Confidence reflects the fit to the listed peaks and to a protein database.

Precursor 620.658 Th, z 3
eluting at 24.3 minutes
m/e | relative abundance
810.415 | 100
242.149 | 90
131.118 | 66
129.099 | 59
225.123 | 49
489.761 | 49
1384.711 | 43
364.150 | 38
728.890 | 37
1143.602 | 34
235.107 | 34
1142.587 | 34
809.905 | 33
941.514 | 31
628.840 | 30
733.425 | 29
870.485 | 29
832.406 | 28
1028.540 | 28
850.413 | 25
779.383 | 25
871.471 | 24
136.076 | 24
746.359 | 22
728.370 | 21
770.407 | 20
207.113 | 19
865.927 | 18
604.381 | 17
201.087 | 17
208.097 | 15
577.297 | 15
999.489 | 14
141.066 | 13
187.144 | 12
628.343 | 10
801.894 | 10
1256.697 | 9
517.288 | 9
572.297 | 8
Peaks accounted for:
ion	m/z
y5	604.381
y6 +E	733.425
y7 +H	870.485
y8 +A	941.514
y9 +S	1028.540
y10 +N	1142.587
y11^2+ +I	628.343
y12 +E	1384.711
y13^2+ +A	728.370
y14^2+ +Y	809.905
b2 +LQ	242.149
b7	832.406
b14^2+	779.383
b2-NH3	225.123
internal AE	201.087
internal YA-CO	207.113
internal YA	235.107
internal YAE	364.150
imm Y	136.076
Leading candidate: LQYAEINSAHETLSRK
ID confidence: 99%
Modifications: none; Calculated monoisotopic mass: 1858.9537 Da; Cleavages seen: 11 of 15; Precursor neutral mass: 1858.952 Da; Stretches of unproven order: L1-Q2, T12-S14, R15-K16

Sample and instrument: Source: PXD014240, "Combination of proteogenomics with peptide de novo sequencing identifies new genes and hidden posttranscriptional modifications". Sample from Sordaria macrospora. The sample: strain: R19027 (wild type); genotype: wild type; genome: PRJNA391581; material: mycelium; time: 7 days; medium: BMM liquid medium; method: trypsin digestion, pH 8. Digested with trypsin.